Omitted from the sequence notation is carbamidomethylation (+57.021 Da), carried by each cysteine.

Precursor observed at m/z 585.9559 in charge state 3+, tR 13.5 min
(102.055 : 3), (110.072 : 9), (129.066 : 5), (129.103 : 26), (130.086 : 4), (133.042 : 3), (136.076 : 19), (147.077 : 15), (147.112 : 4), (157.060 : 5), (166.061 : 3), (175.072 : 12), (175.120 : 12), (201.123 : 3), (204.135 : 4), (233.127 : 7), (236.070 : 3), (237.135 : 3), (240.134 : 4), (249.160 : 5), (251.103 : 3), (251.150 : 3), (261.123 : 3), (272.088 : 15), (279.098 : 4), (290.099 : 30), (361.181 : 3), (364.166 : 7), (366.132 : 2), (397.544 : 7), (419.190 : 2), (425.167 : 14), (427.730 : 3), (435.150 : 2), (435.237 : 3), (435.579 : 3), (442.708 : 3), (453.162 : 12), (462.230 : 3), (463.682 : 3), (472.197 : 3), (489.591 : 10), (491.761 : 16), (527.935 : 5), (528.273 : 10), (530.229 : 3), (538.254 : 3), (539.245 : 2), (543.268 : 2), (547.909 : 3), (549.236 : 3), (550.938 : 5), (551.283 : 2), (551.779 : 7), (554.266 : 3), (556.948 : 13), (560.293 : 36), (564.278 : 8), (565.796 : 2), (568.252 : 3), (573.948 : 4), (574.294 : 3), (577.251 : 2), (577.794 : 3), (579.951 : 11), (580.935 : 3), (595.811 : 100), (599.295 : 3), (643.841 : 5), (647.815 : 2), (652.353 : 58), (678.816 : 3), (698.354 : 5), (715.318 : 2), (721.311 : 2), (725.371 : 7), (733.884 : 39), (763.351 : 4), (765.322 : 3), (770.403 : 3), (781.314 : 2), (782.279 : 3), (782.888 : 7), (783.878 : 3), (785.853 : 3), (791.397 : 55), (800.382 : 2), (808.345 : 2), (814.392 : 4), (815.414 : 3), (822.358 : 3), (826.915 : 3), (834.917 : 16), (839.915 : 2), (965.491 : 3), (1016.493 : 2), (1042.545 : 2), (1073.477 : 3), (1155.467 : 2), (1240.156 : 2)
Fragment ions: 175.120: y1, 361.181: y3, 462.230: y4, 599.295: y5, 698.354: y6, 427.730: y7(2+), 491.761: y8(2+), 560.293: y9(2+), 595.811: y10(2+), 652.353: y11(2+), 733.884: y12(2+), 489.591: y12(3+), 791.397: y13(2+), 527.935: y13(3+), 834.917: y14(2+), 556.948: y14(3+), 175.072: b2, 290.099: b3, 453.162: b4, 647.815: b11(2+), 965.491: y8-17, 551.283: y9-18(2+), 551.779: y9-17(2+), 643.841: y11-17(2+), 725.371: y12-17(2+), 782.888: y13-17(2+), 157.060: b2-18, 272.088: b3-18, 435.150: b4-18, 147.077: a2, 425.167: a4, 579.951: parent-18(3+), 237.135: VH internal, 251.103: DY-28 internal, 279.098: DY internal, 366.132: SDY internal, 102.055: imm E, 110.072: imm H, 136.076: imm Y
Sequences that fit:
- SSDYIAHQRVHTGER	99%
Precursor mass error: +0.6 ppm
Share of listed intensity explained: 71%
Bonds covered: 13 of 14
Observed mass: 1754.846 Da
Order not shown by the fragments: G13-E14

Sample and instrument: Conditions of this sample: run type: standard. Precursor fragmentation: HCD. Source: synthetic peptides.